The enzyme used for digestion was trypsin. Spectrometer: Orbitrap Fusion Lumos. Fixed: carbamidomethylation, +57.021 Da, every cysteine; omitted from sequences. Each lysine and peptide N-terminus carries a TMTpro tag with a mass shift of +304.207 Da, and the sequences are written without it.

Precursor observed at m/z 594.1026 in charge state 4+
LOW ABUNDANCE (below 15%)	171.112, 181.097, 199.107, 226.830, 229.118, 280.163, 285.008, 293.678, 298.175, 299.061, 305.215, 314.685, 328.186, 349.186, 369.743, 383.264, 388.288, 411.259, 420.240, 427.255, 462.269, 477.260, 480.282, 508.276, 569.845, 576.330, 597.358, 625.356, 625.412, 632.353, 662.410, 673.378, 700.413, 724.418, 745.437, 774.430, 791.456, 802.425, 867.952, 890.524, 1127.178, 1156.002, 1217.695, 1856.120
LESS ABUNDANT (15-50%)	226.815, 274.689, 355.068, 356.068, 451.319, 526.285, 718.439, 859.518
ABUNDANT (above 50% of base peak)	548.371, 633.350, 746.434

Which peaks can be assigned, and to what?
548.371 y2, 633.350 b4, 746.434 b5, 859.518 b6, 526.285 internal PTVLD, 274.689 y2 2+, 451.319 y1, 718.439 a5, 791.456 y4, 662.410 y3, 625.356 internal PTVLDV, 477.260 b2, 298.175 internal PTV, 576.330 b3, 280.163 internal PTV-H2O, 890.524 y5, 181.097 internal PT-H2O, 420.240 b1, 328.186 internal VLD, 411.259 internal LPTV, 199.107 internal PT, 229.118 internal LD, 171.112 internal GL, 774.430 y4-NH3, 305.215 whole tag, 383.264 internal VGLL, 427.255 internal VLDV, 700.413 y10-H2O 2+, 1217.695 y8

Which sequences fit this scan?
- DGVGLLPTVLDVVENPK 0.99